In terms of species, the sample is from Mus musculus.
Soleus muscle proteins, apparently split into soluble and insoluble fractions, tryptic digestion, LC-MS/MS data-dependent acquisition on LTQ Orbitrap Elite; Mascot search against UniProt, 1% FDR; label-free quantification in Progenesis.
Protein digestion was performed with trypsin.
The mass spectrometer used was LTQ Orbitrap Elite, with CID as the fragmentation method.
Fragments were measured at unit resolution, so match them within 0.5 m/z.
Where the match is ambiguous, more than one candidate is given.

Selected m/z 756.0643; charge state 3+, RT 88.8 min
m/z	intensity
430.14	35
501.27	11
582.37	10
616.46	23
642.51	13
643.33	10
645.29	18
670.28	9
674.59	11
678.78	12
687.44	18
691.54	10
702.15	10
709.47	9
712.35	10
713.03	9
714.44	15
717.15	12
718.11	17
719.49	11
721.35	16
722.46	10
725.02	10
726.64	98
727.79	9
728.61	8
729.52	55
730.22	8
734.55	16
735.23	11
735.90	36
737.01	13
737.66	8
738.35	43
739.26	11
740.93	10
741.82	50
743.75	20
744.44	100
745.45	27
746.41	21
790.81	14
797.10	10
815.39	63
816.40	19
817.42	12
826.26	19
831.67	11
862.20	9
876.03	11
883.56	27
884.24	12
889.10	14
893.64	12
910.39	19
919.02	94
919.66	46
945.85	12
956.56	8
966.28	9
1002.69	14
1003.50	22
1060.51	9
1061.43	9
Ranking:
1. SSLKLLSNLFANYAGADAPADK	99%
Mods: none
Elemental formula: C101H160N26O33
Precursor error: +3.1 ppm
Share of listed intensity explained: 49%
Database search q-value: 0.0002
Protein: Myosin-7 (Myh7, Q91Z83)
Protein's organism: Mus musculus
Precursor neutral mass: 2265.171 Da
Order taken from the database: S1-L6, N8-L9, A11-Y13, P19-D21
Matched peaks:
m/z 430.14: y4
m/z 501.27: y5
m/z 582.37: y12(2+)
m/z 616.46: y6
m/z 642.51: b6
m/z 687.44: y7
m/z 712.35: y14(2+) or b7-NH3
m/z 726.64: b13(2+)
m/z 729.52: b7
m/z 744.44: y8
m/z 745.45: y8 isotope
m/z 790.81: b15(2+)
m/z 815.39: y9
m/z 816.40: y9 isotope
m/z 826.26: b16(2+)
m/z 883.56: b17(2+)
m/z 919.02: b18(2+)
m/z 956.56: b9
m/z 1060.51: b21(2+)